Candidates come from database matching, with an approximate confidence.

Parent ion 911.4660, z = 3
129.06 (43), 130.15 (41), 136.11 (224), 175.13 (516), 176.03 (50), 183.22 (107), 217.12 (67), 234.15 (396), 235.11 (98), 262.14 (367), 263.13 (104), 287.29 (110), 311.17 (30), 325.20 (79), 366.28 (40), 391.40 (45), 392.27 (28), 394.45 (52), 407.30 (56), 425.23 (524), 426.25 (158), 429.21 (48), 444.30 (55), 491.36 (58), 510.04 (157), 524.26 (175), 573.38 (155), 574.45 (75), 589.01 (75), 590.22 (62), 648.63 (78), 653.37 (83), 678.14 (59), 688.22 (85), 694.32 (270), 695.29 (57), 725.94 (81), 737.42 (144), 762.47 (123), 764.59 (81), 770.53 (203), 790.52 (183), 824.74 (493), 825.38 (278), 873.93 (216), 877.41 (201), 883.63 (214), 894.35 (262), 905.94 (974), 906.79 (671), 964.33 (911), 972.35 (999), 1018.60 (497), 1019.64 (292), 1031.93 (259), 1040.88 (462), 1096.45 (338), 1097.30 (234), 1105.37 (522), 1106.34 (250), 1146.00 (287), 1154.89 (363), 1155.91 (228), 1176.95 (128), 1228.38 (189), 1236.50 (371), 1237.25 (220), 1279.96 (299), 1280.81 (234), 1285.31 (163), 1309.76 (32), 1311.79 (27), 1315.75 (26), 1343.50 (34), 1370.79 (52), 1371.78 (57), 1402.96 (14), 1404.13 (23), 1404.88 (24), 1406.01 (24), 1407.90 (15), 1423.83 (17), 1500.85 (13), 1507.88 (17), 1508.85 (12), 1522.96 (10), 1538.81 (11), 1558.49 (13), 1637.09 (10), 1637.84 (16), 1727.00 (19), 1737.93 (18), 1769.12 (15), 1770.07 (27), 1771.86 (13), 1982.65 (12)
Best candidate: NFYVEHPEVARLTPYEVDELRR
Estimated confidence: 99%
Chemical formula: C123H186N34O37; Calculated mass: 2731.3718 Da; Error: +1.6 ppm; Cleavages seen: 11 of 21; Protein: Probable ATP-dependent RNA helicase DDX17 (DDX17, Q92841); Protein positions: 133-154; Organism: Homo sapiens; Order not fixed by the main ion series: P7-T13, P14-E16, V17-D18, L20-R21
Ions assigned: y16++ = 972.35, b3+ = 425.23, y18++ = 1105.37, y1+ = 175.13, y20+++ = 824.74, y17++ = 1040.88, a2+ = 234.15, y20++ = 1236.50, b2+ = 262.14, y19++ = 1154.89, b21++ = 1279.96, y19-H2O++ or y19-NH3++ = 1146.00, y17+++ = 694.32, y17-H2O++ or y17-NH3++ = 1031.93, imm(Y) = 136.11, b6+ = 790.52, b4+ = 524.26, b3+ iso1 = 426.25, y4+ = 573.38, y18+++ = 737.42, a6+ = 762.47, y4++ = 287.29, y5+ or y17-H2O+++ = 688.22, b5+ = 653.37, y16+++ = 648.63, y9++ = 589.01, y4+ iso1 = 574.45, b3-H2O+ = 407.30, y3+ = 444.30, y6++ = 394.45, y21++ = 1309.76

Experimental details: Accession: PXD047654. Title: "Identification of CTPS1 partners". The origin of the sample is Homo sapiens. The sample: strain: HEK293T; material: cells; extract: GFP-Trap immunoprecipitate, on-bead tryptic digest. Digestion protease: trypsin. Precursors were fragmented using HCD; instrument: Orbitrap Fusion. Fragments were measured at unit resolution, so match them within 0.5 m/z.